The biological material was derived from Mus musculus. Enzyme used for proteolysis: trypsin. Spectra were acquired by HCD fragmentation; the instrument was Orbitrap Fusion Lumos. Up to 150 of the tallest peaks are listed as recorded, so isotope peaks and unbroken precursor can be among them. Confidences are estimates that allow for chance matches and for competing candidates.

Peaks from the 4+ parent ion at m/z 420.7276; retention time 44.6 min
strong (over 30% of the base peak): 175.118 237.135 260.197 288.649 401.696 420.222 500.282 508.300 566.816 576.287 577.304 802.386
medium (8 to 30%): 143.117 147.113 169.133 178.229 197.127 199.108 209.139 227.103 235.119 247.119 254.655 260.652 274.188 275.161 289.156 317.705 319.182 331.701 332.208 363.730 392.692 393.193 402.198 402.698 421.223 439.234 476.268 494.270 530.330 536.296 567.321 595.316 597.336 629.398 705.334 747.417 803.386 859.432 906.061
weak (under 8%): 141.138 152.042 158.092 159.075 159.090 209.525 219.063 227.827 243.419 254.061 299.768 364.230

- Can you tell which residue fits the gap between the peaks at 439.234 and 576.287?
  Gap: 137.053 | Match: histidine (H) | Residue mass: 137.059

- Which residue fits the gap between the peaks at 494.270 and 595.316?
  They sit 101.046 apart, and that matches threonine (T) (residue mass 101.048).

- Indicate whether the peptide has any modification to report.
  No modification to report.

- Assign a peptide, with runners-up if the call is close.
  HVLSGTLGIPEHTYR
Confidence: firm, 99%

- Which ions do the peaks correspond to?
    175.118 y1
  439.234 y3
  576.287 y4
  288.649 y4++
  705.334 y5
  802.386 y6
  401.696 y6++
  237.135 b2
  494.270 b5
  595.316 b6
  158.092 y1-NH3
  421.223 y3-H2O
  392.692 y6-H2O++
  332.208 b3-H2O
  476.268 b5-H2O
  577.304 b6-H2O
  289.156 b6-H2O++
  747.417 b8-H2O
  209.139 a2
  567.321 a6
  159.075 int(GT)
  199.108 int(PE-CO)
  227.103 int(PE)
  393.193 y6-H2O++ isotope
  402.198 y6++ isotope
  402.698 y6++ 2nd isotope
  803.386 y6 isotope

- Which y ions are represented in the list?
  y1, y3, y4, y5 and y6.

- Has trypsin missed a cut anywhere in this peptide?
  No missed sites.

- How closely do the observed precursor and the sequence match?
  Compared with the calculated m/z (420.7271), the error amounts to +1.3 ppm.

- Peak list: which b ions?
  b2, b5 and b6.